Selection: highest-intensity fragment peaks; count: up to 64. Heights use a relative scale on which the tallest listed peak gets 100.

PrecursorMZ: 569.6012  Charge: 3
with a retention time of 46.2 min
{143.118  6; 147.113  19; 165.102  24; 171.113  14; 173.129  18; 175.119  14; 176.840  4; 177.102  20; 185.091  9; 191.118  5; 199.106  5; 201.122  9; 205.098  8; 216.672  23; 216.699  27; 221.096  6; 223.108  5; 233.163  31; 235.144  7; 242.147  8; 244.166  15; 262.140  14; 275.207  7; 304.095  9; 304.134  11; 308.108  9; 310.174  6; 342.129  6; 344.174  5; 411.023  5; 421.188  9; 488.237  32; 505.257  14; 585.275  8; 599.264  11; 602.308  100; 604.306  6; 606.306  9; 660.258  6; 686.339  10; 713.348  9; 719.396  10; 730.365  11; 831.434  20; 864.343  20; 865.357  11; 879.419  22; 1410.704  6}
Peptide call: YGHAAC[+57.0215]FGLQPGC[+57.0215]LR 99%
PTMs: carbamidomethylation on C6 and carbamidomethylation on C13
Formula: C74H111N23O20S2
Explained intensity: 33%
Observed mass: 1705.782 Da
Marked peaks: 175.12 is y(1), 221.10 is b(2), 488.24 is y(4)-NH3, 505.26 is y(4), 585.28 is y(5)-NH3, 602.31 is y(5), 660.26 is b(6), 713.35 is y(6)-NH3, 730.37 is y(6), 864.34 is b(8)

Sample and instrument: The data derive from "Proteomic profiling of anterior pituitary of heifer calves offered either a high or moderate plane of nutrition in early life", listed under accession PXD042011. Source organism: Bos taurus. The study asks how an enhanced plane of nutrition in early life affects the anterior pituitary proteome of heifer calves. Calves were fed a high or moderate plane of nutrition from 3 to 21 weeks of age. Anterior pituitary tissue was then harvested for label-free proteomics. Experimental condition: material: anterior pituitary; time: 21 weeks of age. Enzyme used for proteolysis: trypsin. Measured on Q Exactive HF (HCD).